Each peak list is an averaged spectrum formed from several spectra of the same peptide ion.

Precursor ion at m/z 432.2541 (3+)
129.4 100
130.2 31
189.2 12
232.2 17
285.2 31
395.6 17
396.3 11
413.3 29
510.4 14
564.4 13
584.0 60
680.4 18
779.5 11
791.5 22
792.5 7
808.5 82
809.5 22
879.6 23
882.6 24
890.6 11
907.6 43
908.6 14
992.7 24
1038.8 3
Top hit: GAQRPPISEVLK (probable, 90%)
Mods: none
Elemental formula: C57H99N17O17
Cleavages seen: 4 of 11
Residues whose order the peaks leave open: G1-A2, P6-K12
Peaks accounted for: 882.6 y(8), 1038.8 y(9), 584.0 y(10)(2+), 413.3 b(4), 510.4 b(5), 396.3 b(4)-17, 395.6 b(8)-18(2+)

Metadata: In terms of species, the sample is from Zea mays. Fragmentation used: HCD. Fragment m/z values are accurate only to about 0.5.